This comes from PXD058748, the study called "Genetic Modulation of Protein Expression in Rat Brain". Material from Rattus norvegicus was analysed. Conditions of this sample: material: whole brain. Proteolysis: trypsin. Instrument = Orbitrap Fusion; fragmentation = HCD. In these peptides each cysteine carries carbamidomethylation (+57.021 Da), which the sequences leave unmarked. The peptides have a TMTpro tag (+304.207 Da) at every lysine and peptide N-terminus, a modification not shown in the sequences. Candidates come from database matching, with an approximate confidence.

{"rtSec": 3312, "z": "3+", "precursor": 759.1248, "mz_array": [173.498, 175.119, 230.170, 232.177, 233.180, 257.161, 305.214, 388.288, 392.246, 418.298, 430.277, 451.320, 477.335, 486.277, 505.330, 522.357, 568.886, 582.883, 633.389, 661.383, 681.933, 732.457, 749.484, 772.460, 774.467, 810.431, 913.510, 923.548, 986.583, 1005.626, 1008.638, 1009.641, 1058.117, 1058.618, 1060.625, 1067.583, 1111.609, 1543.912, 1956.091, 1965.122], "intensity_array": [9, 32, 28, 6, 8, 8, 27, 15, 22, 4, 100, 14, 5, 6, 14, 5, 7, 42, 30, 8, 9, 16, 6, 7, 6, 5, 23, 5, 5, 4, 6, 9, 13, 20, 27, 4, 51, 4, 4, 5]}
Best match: SLQVKPTPALSDGVVR, probability 99%
Modified residues: only the fixed ones | Calculated monoisotopic mass: 2274.3557 Da | Protein: G-rich sequence factor 1 (Grsf1, A0A8I6G4I5) | Position in protein: 383-398 | Residues the ladder does not order: P6-T7, P8-D12, G13-V15
Peak identities: 175.119 -> y1+, 257.161 -> y2-NH3+, 305.214 -> tag ion, 392.246 -> b1+, 430.277 -> y4+, 477.335 -> a2+, 505.330 -> b2+, 582.883 -> b5++, 633.389 -> b3+, 681.933 -> b7++, 732.457 -> b4+, 772.460 -> y12++, 913.510 -> y9+, 923.548 -> b12++, 1111.609 -> y11+, 1543.912 -> y12+